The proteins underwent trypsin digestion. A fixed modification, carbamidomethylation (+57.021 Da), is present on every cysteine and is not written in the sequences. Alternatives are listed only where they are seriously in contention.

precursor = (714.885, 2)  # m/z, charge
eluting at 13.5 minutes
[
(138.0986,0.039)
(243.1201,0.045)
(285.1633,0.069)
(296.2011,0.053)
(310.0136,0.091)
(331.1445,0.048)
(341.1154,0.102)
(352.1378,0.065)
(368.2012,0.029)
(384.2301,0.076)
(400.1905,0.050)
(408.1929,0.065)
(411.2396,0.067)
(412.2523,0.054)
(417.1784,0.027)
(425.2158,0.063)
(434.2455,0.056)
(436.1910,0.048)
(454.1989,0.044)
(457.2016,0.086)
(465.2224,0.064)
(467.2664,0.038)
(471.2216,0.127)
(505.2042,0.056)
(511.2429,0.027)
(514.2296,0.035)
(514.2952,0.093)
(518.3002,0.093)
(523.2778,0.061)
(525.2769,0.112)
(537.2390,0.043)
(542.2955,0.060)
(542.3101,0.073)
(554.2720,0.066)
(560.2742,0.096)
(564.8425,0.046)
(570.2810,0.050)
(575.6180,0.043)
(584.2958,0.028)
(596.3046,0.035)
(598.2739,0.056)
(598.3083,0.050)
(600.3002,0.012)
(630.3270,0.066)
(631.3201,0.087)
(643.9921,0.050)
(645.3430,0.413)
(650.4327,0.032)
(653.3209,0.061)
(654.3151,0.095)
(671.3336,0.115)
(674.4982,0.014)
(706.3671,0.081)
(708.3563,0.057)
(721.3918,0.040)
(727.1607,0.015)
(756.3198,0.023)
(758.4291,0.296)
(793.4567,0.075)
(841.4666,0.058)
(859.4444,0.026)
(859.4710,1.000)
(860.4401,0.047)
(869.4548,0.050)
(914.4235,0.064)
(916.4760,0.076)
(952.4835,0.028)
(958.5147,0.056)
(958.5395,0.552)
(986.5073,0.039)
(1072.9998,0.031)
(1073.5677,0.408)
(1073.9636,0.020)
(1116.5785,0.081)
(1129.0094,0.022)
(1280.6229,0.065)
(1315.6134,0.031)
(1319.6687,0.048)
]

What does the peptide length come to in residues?
The peptide has 14 residues.

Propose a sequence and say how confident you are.
LGNADVTIMAQAPK
Posterior probability: 99%

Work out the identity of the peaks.
- 859.4710: y8
- 958.5395: y9
- 645.3430: y6
- 1073.5677: y10
- 758.4291: y7
- 471.2216: b5
- 671.3336: b7
- 654.3151: b7-NH3
- 514.2952: y5
- 706.3671: precursor-NH3^2
- 653.3209: b7-H2O
- 542.2955: a6
- 841.4666: y8-H2O
- 570.2810: b6
- 331.1445: MAQ internal
- 454.1989: b5-NH3
- 986.5073: b10

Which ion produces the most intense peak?
m/z 859.4710: y8, the last 8 residues (TIMAQAPK), charge 1+.

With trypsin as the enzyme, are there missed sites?
The peptide contains none.

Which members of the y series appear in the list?
y5, y6, y7, y8, y9 and y10.